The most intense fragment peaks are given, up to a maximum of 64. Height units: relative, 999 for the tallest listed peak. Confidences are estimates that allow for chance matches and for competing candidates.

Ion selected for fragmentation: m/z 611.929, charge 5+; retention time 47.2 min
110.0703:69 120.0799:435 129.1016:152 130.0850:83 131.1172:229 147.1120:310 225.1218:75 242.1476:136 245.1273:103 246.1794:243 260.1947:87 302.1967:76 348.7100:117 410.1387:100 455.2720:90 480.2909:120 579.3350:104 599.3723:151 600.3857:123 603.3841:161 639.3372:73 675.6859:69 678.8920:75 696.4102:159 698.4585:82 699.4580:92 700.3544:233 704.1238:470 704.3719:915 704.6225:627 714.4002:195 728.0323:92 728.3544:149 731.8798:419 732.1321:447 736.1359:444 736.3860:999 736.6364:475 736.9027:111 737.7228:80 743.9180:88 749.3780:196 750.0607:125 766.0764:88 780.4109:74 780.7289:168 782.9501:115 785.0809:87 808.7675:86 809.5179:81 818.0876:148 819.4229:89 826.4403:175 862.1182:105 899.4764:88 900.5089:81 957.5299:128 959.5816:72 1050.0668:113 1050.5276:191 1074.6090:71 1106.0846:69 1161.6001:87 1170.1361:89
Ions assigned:
147.1120,y1
246.1794,y2
603.3841,y5
302.1967,y5 2+
678.8920,y13 2+
714.4002,y14 2+
826.4403,y16 2+
1050.5276,y20 2+
242.1476,b2
455.2720,b4
696.4102,b6
348.7100,b6 2+
728.0323,b20 3+
129.1016,y1-H2O
130.0850,y1-NH3
225.1218,b2-NH3
110.0703,immonium H
120.0799,immonium F
Peptide matches:
  LQGRLQLFGQ[+0.9840]DFSHAARSAPDGVPFIVK (45%)
  LQGRLQLFGQDFSHAARSAPDGVPFIVK picked at isotope +1 (45%)
The extra dalton could be deamidation or an isotope peak.
From protein: Rho GTPase-activating protein 45 (ARHGAP45, Q92619)
Position in protein: 752-779
Taxon: Homo sapiens

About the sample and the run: Derived from Homo sapiens. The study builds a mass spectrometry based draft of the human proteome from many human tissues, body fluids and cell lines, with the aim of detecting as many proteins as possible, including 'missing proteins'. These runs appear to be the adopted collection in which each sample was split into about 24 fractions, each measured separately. The protease here was trypsin. The fragmentation method was HCD.